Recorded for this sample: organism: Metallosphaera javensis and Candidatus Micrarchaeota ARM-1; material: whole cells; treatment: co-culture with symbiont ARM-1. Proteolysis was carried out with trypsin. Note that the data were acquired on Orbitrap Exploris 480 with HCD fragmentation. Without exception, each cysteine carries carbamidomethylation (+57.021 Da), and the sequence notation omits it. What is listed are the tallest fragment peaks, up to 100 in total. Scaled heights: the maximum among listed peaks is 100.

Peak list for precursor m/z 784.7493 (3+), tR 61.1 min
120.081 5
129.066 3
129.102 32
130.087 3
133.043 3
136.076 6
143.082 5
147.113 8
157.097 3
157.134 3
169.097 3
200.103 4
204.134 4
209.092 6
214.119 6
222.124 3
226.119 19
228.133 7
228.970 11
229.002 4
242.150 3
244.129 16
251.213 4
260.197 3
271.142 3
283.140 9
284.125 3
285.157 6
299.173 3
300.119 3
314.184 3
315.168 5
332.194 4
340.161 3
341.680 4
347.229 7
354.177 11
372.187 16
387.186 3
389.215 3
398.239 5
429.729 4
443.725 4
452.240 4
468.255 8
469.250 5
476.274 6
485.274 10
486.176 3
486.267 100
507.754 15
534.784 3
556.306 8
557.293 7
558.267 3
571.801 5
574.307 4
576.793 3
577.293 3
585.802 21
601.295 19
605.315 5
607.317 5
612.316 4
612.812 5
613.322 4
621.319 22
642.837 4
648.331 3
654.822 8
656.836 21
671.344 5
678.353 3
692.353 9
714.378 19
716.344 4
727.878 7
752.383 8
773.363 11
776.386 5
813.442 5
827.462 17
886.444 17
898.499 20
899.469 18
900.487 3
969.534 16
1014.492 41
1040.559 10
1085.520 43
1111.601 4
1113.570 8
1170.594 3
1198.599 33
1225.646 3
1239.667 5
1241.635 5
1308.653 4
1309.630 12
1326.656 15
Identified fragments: 147.113 [y1 +K]; 204.134 [y2 +G]; 332.194 [y3 +Q]; 389.215 [y4 +G]; 486.267 [y5 +P]; 601.295 [y6 +D]; 714.378 [y7 +L]; 827.462 [y8 +I]; 898.499 [y9 +A]; 969.534 [y10 +A]; 1040.559 [y11 +A]; 1111.601 [y12 +A]; 1239.667 [y14 +GA]; 485.274 [b5]; 556.306 [b6 +A]; 716.344 [b7 +C]; 773.363 [b8 +G]; 387.186 [b8(2+)]; 886.444 [b9 +L]; 443.725 [b9(2+)]; 1014.492 [b10 +Q]; 507.754 [b10(2+)]; 1113.570 [b11 +V]; 557.293 [b11(2+)]; 1170.594 [b12 +G]; 585.802 [b12(2+)]; 1241.635 [b13 +A]; 621.319 [b13(2+)]; 656.836 [b14(2+) +A]; 692.353 [b15(2+) +A]; 727.878 [b16(2+) +A]; 129.102 [y1-H2O]; 130.087 [y1-NH3]; 314.184 [y3-H2O]; 315.168 [y3-NH3]; 372.187 [y4-NH3]; 469.250 [y5-NH3]; 476.274 [y10-H2O(2+)]; 169.097 [b2-NH3]; 576.793 [b12-H2O(2+)]; 577.293 [b12-NH3(2+)]; 612.316 [b13-H2O(2+)]; 612.812 [b13-NH3(2+)]; 648.331 [b14-NH3(2+)]; 129.066 [internal GA]; 143.082 [internal AA]; 157.097 [internal VG]; 200.103 [internal GAA]; 214.119 [internal AAA]; 228.133 [internal QV]; 242.150 [internal LQ]; 271.142 [internal GAAA]; 283.140 [internal PGQ]; 285.157 [internal QVG]; 299.173 [internal GLQ]; 340.161 [internal PGQG]; 398.239 [internal GLQV]; 133.043 [imm C(cam)]
Best candidate: KGIGEACGLQVGAAAAAILDPGQGK
P(correct): 99%
Other candidates: none
Mods: only the fixed ones
Theoretical neutral mass: 2351.2267 Da
Share of listed intensity explained: 65%
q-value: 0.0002
Measured neutral mass: 2351.226 Da